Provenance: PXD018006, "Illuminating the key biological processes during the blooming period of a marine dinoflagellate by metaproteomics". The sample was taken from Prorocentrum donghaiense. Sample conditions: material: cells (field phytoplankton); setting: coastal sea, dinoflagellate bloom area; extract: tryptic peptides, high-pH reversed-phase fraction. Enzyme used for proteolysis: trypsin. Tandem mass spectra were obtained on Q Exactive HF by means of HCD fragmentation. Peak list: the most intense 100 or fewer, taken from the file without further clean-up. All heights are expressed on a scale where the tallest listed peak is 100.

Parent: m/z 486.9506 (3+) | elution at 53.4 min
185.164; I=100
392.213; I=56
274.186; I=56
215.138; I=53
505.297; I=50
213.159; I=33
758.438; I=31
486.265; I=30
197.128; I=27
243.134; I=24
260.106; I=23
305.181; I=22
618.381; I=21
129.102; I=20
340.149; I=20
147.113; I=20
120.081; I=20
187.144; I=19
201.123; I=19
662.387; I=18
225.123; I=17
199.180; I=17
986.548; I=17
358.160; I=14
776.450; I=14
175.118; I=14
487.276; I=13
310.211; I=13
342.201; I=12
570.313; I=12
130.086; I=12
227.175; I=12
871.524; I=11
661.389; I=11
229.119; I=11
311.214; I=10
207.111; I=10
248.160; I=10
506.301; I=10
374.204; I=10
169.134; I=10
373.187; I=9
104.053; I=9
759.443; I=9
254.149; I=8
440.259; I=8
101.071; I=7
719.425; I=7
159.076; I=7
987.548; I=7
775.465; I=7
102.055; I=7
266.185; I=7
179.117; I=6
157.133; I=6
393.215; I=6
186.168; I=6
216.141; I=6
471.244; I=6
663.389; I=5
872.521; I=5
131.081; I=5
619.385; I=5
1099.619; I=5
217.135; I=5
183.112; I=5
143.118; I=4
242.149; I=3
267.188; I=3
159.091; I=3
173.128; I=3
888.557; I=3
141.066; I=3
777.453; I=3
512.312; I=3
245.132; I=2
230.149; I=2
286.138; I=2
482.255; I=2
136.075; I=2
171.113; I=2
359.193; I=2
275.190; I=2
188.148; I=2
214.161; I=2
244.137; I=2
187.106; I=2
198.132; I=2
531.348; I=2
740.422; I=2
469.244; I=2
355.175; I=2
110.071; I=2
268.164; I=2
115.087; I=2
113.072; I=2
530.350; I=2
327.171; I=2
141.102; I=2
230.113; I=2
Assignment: VIELDLGTLLSGTK
Probability: 0.99
Mods: none
Calculated monoisotopic mass: 1457.8341 Da
Explained intensity: 69%
Cleavages seen: 11 of 13
Source protein: Clp R domain-containing protein (PCOR1329_LOCUS69694, A0ABN9WV57)
Residues: 295-308
Order not fixed by the main ion series: V1-I2, L4-D5
Fragment matches: 102.055 = imm. E; 129.102 = y1-H2O; 130.086 = y1-NH3; 131.081 = internal GT-CO; 141.066 = internal GT-H2O; 143.118 = internal LG-CO; 147.113 = y1; 159.076 = internal GT; 171.113 = internal LG; 173.128 = internal LS-CO; 183.112 = internal LS-H2O; 185.164 = a2; 186.168 = a2 isotope; 187.144 = internal TL-CO; 188.148 = internal TL-CO isotope; 197.128 = internal TL-H2O; 198.132 = internal TL-H2O isotope; 199.180 = internal LL-CO; 201.123 = internal LS; 213.159 = b2; 214.161 = b2 isotope; 215.138 = internal TL; 216.141 = internal TL isotope; 225.123 = internal IE-H2O; 227.175 = internal LL; 229.119 = internal LD; 230.149 = y2-H2O; 243.134 = internal IE; 244.137 = internal IE isotope; 248.160 = y2; 286.138 = internal DLG; 305.181 = y3; 340.149 = internal ELD-H2O; 342.201 = b3; 358.160 = internal ELD; 359.193 = internal LSGT; 374.204 = y4-H2O; 392.213 = y4; 393.215 = y4 isotope; 471.244 = internal IELD; 505.297 = y5; 506.301 = y5 isotope; 570.313 = b5; 618.381 = y6; 619.385 = y6 isotope; 719.425 = y7; 740.422 = b7; 758.438 = y8-H2O; 759.443 = y8-H2O isotope; 776.450 = y8; 777.453 = y8 isotope; 871.524 = y9-H2O; 872.521 = y9-H2O isotope; 986.548 = y10-H2O; 987.548 = y10-H2O isotope